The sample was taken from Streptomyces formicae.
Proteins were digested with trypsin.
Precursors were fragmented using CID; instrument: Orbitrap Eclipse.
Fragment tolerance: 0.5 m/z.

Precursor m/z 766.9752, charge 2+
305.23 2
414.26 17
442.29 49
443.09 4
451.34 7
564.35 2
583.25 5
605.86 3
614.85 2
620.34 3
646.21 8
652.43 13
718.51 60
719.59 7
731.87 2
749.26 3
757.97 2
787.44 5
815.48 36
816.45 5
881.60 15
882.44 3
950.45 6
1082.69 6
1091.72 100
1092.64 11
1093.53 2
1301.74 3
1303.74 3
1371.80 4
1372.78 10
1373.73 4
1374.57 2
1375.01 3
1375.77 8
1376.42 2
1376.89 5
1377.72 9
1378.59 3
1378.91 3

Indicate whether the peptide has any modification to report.
Yes, this peptide has a TMTpro tag on the N-terminus and a TMTpro tag on K8.

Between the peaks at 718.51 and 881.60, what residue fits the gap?
gap=163.09; residue=tyrosine (Y); residue mass=163.06

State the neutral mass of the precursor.
1531.936 Da, found by subtracting 1.00728 from the m/z and multiplying the difference by 2.

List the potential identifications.
(+304.21)-HPLYPGLK(+304.21)
Conf.: 99%

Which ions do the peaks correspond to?
| m/z | ion |
|---|---|
| 1091.72 | y7 |
| 718.51 | y4 |
| 442.29 | b1 |
| 815.48 | b4 |
| 414.26 | a1 |
| 881.60 | y5 |
| 652.43 | b3 |
| 1092.64 | y7 isotope |
| 451.34 | y1 |
| 719.59 | y4 isotope |
| 1082.69 | b7 |
| 816.45 | b4 isotope |
| 787.44 | a4 |
| 443.09 | b1 isotope |
| 882.44 | y5 isotope |
| 757.97 | p-H2O 2+ |
| 564.35 | y2 |

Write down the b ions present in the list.
b1, b3, b4 and b7.

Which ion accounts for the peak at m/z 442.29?
The peak at m/z 442.29 is assigned to b1, which represents the first residue (H), charge 1+.

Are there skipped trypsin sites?
None.

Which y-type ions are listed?
y1, y2, y4, y5 and y7.